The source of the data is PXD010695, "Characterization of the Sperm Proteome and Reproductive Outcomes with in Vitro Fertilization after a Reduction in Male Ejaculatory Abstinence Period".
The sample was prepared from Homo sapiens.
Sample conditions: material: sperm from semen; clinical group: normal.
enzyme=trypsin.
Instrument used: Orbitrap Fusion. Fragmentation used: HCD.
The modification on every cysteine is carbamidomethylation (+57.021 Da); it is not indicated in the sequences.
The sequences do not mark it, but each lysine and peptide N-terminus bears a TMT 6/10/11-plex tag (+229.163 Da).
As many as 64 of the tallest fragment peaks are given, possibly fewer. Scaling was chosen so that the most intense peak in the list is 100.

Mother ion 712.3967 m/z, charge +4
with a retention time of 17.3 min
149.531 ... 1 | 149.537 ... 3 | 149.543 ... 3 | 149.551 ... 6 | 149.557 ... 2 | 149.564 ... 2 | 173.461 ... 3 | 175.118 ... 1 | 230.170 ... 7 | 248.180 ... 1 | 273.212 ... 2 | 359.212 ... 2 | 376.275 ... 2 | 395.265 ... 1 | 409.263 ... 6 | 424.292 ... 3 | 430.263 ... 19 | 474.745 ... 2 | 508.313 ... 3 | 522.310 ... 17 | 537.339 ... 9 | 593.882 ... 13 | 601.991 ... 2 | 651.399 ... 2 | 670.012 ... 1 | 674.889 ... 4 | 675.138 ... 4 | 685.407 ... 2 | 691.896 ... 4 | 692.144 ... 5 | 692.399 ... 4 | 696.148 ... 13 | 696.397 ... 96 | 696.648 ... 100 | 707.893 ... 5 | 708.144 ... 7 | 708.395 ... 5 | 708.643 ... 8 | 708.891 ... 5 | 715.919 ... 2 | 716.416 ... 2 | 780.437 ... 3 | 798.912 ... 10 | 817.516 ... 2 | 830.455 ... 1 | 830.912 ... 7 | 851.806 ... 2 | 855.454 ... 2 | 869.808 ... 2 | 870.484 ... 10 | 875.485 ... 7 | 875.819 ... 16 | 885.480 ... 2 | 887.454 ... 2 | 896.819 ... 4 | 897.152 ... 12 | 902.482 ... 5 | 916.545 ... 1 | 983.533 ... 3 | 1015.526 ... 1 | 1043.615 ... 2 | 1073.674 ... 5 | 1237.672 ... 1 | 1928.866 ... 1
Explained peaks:
- 230.170: whole tag
- 359.212: b1
- 376.275: y1
- 409.263: b3^2
- 424.292: y3^2
- 522.310: b5^2
- 537.339: y5^2
- 593.882: y6^2
- 601.991: y11^3
- 651.399: y7^2
- 685.407: TKPE internal
- 696.397: p-CH4SO^4
- 696.648: p-CH4SO^4 iso1
- 707.893: p-H2O^4
- 708.144: p-NH3^4
- 708.395: p-NH3^4 iso1
- 708.643: p-NH3^4 iso2
- 708.891: p-NH3^4 iso3
- 715.919: y8^2
- 716.416: y8^2 iso1
- 780.437: y9^2
- 817.516: b3
- 830.912: b10^2
- 870.484: y11-CH4SO^2
- 887.454: b11^2
- 902.482: y11^2
- 983.533: y13-CH4SO^2
- 1015.526: y13^2
- 1043.615: b5
- 1073.674: y5
Peptide: ETKPEPM[Oxidation]EEDLPENKK, probability 0.99
Modifications: oxidation on M7
Precursor mass error: +0.8 ppm
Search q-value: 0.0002
Taxon: Homo sapiens
Measured neutral mass: 2845.558 Da
Residues whose order the peaks leave open: T2-K3, P4-E5, P6-M7, P12-E13, N14-K15